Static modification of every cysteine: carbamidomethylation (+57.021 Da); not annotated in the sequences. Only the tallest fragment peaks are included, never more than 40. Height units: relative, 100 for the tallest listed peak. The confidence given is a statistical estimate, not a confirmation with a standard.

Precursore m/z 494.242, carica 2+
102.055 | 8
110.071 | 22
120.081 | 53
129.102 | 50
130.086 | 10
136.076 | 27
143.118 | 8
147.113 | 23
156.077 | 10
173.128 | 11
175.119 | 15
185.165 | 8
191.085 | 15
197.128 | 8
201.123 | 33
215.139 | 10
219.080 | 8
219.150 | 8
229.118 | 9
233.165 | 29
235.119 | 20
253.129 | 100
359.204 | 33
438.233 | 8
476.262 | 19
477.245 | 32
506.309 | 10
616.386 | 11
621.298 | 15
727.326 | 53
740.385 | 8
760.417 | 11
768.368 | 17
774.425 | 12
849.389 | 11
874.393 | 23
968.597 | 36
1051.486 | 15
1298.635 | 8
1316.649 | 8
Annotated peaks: 147.113 y1 | 438.233 y4 | 727.326 y7 | 874.393 y8 | 129.102 y1-H2O | 130.086 y1-NH3 | 233.165 a2 | 120.081 imm. F
Candidates:
  LFSSDFSGK: 99%
Molecular formula: C45H66N10O15
Theoretical neutral mass: 986.4709 Da
Matched intensity: 30%

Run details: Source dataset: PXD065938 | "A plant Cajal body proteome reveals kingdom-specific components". The sample material stems from Nicotiana benthamiana. Conditions of this sample: material: leaf nuclear fractions and isolated Cajal bodies; extract: fluorescence-activated sorted nuclei and particles, crosslink reversed; method: label-free, Orbitrap Exploris 480, top20 HCD; pooled peak list. Cleavage enzyme: trypsin. The peak lists were processed by MaxQuant, which moves fragments of known charge to their 1+ m/z.